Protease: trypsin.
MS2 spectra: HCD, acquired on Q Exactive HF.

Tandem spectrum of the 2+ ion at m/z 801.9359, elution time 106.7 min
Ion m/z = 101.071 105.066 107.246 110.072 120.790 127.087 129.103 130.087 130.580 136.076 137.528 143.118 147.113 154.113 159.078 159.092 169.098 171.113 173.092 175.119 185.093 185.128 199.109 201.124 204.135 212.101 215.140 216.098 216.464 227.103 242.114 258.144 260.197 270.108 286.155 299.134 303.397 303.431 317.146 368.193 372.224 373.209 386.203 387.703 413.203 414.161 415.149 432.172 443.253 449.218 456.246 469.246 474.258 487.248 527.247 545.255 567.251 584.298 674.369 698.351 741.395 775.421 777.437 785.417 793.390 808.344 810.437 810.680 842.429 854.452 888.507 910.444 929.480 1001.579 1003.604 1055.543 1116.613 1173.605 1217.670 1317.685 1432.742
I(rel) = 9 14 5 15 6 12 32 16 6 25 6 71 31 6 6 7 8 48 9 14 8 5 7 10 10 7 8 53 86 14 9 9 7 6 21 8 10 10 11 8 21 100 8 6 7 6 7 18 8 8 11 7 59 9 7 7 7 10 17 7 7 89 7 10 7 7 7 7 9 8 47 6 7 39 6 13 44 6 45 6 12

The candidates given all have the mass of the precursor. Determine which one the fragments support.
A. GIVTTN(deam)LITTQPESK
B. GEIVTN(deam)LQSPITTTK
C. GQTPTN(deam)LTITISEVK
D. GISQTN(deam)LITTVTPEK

D. Number of matched b and y ions: 3 for A, 1 for B, 2 for C and 15 for D.

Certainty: 99%
Ions assigned:
373.209: y3
775.421: y7
143.118: a2
474.258: y4
216.098: int SQ
171.113: b2
888.507: y8
1217.670: y11
1116.613: y10
1001.579: y9
129.103: y1-H2O
147.113: y1
432.172: int SQTN(deam)
674.369: y6
130.087: y1-NH3
227.103: int PE
1432.742: y13
317.146: int SQT
456.246: y4-H2O
201.124: int IS
487.248: b5
258.144: b3
101.071: imm(Q)
368.193: b4-H2O
443.253: int TN(deam)LI
386.203: b4
215.140: int IT
299.134: int SQT-H2O
810.437: b8-H2O
469.246: b5-H2O
929.480: b9
199.109: int TP